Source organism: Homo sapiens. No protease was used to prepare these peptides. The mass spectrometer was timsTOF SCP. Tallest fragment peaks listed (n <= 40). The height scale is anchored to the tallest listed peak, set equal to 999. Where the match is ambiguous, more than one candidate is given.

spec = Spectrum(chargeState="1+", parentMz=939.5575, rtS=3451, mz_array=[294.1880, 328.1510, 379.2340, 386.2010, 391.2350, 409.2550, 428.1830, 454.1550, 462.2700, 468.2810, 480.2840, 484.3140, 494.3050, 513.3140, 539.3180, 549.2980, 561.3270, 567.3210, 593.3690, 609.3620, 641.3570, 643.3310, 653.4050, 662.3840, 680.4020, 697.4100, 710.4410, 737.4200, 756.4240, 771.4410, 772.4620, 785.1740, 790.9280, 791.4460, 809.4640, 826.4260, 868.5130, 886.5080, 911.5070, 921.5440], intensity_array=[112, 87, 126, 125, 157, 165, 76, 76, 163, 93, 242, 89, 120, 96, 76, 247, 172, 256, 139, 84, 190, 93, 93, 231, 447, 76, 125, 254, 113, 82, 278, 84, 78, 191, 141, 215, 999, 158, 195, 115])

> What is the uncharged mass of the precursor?
938.550 Da, calculated as (m/z − 1.00728) × 1.

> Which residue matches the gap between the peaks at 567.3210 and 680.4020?
Between the peaks lies a gap of 113.0810, matching leucine or isoleucine (L/I), for which the residue mass is 113.0841.

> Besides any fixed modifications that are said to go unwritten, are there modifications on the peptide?
Nope.

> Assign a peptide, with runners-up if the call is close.
* APPLTSLQL (99%)

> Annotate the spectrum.
y5 561.33 | y8 868.51 | b4 379.23 | b5 480.28 | b6 567.32 | b7 680.40 | b5-H2O 462.27 | b6-H2O 549.30 | b7-H2O 662.38 | b8-NH3 791.45 | a6 539.32 | parent-H2O 921.54 | int PPLTSL 609.36

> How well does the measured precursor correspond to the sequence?
Against the calculated m/z of 939.5510, the error is +7.0 ppm.

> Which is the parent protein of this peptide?
Cytoplasmic dynein 2 intermediate chain 2 (DYNC2I2, Q96EX3), residues 425 to 433.

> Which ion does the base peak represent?
The peak at m/z 868.5130 is assigned to y8, which represents the last 8 residues (PPLTSLQL), charge 1+.

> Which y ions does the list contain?
y5 and y8.